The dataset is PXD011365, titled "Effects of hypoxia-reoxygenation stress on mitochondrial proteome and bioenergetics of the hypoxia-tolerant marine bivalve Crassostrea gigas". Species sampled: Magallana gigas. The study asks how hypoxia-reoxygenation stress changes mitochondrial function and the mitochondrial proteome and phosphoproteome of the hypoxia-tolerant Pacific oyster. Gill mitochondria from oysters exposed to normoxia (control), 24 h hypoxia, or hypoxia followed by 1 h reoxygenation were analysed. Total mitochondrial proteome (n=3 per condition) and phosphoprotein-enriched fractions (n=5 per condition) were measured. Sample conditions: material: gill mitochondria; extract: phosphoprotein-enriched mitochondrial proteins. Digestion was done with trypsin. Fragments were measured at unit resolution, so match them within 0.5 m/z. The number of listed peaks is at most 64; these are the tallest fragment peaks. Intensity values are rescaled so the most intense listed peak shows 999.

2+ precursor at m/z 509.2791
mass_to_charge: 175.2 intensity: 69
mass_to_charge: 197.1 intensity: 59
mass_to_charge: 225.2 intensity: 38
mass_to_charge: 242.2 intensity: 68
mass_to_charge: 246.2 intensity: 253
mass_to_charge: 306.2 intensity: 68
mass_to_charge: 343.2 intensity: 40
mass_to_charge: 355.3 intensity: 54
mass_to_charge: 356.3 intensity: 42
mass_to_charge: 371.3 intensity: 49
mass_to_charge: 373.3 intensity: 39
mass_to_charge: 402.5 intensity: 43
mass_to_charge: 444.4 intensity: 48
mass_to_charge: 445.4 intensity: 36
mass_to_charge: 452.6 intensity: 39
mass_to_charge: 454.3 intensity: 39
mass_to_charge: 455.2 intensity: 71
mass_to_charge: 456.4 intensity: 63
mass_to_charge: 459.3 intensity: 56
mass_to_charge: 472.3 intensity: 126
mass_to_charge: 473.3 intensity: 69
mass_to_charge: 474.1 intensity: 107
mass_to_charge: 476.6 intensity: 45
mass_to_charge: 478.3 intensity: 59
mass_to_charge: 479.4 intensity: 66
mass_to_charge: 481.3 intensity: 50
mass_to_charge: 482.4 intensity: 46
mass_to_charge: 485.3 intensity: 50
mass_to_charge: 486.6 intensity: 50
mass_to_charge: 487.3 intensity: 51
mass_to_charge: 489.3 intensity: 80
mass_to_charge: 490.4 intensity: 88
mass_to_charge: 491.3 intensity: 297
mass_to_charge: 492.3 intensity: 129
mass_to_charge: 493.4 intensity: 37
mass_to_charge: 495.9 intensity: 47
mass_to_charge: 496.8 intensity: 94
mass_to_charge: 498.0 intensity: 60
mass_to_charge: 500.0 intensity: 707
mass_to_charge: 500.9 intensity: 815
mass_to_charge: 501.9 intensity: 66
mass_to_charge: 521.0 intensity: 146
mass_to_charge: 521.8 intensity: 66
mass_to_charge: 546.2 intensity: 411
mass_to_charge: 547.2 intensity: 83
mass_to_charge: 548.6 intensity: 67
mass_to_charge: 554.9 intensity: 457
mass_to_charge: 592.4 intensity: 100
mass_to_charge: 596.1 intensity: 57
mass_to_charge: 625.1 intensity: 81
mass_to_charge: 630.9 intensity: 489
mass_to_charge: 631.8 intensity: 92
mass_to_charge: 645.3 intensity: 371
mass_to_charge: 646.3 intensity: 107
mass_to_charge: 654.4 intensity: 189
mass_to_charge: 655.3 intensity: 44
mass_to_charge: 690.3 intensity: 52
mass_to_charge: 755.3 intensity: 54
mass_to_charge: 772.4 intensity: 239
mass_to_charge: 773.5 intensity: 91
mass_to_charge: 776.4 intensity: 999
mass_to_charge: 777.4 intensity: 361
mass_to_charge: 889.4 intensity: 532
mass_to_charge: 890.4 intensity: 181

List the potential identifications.
KIMVGNEAR
Certainty: 99%
Could also be: nothing close

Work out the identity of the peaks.
175.2: y1+ | 225.2: b2-NH3+ | 242.2: b2+ | 246.2: y2+ | 355.3: b3-H2O+ | 373.3: b3+ | 454.3: b4-H2O+ | 455.2: b4-NH3+ | 472.3: b4+ | 489.3: y4+ | 500.0: prec-H2O++ | 546.2: y5+ | 547.2: y5+ isotope | 645.3: y6+ | 646.3: y6+ isotope | 755.3: b7-NH3+ | 772.4: b7+ | 773.5: b7+ isotope | 776.4: y7+ | 777.4: y7+ isotope | 889.4: y8+ | 890.4: y8+ isotope

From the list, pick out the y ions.
y1, y2, y4, y5, y6, y7 and y8.